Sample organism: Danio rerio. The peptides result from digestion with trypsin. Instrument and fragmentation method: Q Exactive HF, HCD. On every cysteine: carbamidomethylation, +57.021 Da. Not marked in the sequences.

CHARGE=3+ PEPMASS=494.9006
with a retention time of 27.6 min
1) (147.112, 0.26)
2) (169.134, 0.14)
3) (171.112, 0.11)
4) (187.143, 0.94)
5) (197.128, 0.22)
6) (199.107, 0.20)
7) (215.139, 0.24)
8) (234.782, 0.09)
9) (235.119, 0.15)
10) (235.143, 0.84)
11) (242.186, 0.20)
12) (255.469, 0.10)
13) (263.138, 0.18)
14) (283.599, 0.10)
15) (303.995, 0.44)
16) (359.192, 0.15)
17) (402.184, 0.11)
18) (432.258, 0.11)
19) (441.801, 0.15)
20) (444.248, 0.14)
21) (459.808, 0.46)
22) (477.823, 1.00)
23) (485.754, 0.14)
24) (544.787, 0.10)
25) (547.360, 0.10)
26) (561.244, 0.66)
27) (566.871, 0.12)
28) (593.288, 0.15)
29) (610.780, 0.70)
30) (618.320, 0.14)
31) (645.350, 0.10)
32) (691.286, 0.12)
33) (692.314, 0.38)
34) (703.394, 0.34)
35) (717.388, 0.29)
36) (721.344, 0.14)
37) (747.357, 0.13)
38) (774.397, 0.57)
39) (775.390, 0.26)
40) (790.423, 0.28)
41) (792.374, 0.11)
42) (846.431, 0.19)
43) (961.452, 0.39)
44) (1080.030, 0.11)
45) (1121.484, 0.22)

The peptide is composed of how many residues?
The peptide has 12 residues.

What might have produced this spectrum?
VYVCDEGVEREK (0.99)

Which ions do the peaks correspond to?
235.143 a2; 610.780 y10++; 561.244 y9++; 961.452 y8; 692.314 y11++; 717.388 y6; 147.112 y1; 1121.484 y9; 846.431 y7; 263.138 b2; 359.192 y6++; 432.258 y3

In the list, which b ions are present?
b2.

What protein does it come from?
Gelsolin (gsna, A0A8M9P366), residues 206 to 217.